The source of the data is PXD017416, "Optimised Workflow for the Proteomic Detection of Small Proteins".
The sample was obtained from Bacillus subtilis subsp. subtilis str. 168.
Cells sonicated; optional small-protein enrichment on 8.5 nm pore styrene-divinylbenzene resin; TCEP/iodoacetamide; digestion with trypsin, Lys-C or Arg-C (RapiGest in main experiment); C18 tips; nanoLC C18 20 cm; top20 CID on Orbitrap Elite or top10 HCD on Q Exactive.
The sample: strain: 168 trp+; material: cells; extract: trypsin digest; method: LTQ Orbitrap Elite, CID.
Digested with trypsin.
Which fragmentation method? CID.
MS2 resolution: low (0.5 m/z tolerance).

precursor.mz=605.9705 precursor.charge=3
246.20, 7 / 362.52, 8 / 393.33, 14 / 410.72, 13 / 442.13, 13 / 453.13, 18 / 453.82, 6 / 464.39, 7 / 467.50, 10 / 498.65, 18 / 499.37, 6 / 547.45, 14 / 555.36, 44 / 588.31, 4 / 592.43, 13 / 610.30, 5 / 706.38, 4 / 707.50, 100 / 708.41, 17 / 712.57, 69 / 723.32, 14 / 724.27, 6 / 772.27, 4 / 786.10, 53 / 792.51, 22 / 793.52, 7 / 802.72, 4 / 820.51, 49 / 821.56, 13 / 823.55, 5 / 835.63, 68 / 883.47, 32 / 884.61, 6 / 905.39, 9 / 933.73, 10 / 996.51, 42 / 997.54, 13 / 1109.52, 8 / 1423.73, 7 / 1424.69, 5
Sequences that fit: {"[+57.0215]-FFEEIC[+57.0215]LLDQAFVK": "50%", "FFEE[+57.0215]IC[+57.0215]LLDQAFVK": "10%", "FFE[+57.0215]EIC[+57.0215]LLDQAFVK": "10%"}
Precursor neutral mass: 1814.890 Da
Peak identities under the best match:
246.20	y2
393.33	y3
410.72	y7(2+)
464.39	y4
467.50	y8(2+)
498.65	b7(2+)
547.45	y9(2+)
555.36	b8(2+)
592.43	y5
610.30	b4
706.38	b5-NH3
707.50	y6
708.41	y6 iso1
712.57	b11(2+)
723.32	b5
724.27	b5 iso1
786.10	b12(2+)
820.51	y7
821.56	y7 iso1
835.63	b13(2+)
883.47	b6
884.61	b6 iso1
933.73	y8
996.51	b7
997.54	b7 iso1
1109.52	b8
1423.73	b11
1424.69	b11 iso1